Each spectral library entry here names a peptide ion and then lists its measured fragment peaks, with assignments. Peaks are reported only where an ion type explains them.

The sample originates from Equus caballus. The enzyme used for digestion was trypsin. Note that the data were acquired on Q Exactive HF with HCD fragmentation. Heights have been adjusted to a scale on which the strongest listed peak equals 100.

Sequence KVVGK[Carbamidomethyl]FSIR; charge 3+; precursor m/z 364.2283
112.0871 8 imm R-NH3
120.0808 54 imm F
158.0921 8 y1-NH3
175.1189 50 y1
211.1441 13 b2-NH3
288.2010 10 y2
354.2147 11 y5^2+
358.5532 15 p-NH3^3+
375.2347 64 y3
382.7244 31 y6^2+
432.2580 38 y7^2+
481.7912 8 y8^2+
522.3017 100 y4
707.4202 13 y5
764.4396 89 y6
863.5101 13 y7
Estimated confidence: fairly high, 90%

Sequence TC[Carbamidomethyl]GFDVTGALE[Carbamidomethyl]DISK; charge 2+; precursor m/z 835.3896
120.0808 69 imm F
129.1022 68 y1-H2O
130.0862 20 y1-NH3
147.1126 41 y1
234.0898 20 a2
234.1448 30 y2
242.1500 15 GAL internal
258.1452 16 VTG internal
262.0857 75 b2
319.1056 55 b3
347.2283 31 y3
365.1288 17 C[Carbamidomethyl]GF internal
415.1844 23 LE[Carbamidomethyl]D internal
462.2577 33 y4
480.1516 28 C[Carbamidomethyl]GFD internal
581.2040 16 b5
648.3179 34 y5
761.4006 22 y6
832.4402 24 y7
889.4600 61 y8
990.5078 100 y9
1089.5693 37 y10
1204.6100 46 y11
1408.6986 39 y13
Estimated confidence: fairly high, 85%